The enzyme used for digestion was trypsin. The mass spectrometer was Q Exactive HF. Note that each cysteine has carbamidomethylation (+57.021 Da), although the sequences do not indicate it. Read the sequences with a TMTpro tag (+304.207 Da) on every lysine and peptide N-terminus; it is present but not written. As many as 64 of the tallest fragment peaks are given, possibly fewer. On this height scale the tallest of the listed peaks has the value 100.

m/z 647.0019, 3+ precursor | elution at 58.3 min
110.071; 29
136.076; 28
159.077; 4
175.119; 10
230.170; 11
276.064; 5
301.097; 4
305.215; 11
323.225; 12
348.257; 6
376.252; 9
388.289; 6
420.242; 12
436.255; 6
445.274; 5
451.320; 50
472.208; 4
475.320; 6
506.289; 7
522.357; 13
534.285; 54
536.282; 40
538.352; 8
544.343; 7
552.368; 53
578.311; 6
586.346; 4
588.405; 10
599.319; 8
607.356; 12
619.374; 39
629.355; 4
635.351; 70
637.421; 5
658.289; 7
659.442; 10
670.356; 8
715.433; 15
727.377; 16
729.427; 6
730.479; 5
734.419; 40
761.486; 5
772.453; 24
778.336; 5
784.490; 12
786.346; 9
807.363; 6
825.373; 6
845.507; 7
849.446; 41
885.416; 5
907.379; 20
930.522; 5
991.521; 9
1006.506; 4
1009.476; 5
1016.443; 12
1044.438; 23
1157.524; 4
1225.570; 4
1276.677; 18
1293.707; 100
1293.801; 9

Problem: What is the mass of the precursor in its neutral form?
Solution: Neutral mass = 3 × (m/z − 1.00728) = 1937.984 Da.

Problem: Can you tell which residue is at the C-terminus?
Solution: The residue is lysine (K).

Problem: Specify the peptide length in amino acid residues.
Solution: The peptide has 12 residues.

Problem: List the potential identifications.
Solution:
1) ACVVDCGTGYTK, probability 0.99

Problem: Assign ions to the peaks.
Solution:
136.076 imm. Y
305.215 intact tag
348.257 a1
376.252 b1
451.320 y1
536.282 b2
552.368 y2
607.356 a3
635.351 b3
715.433 y3
734.419 b4
772.453 y4
849.446 b5
930.522 y6
1009.476 b6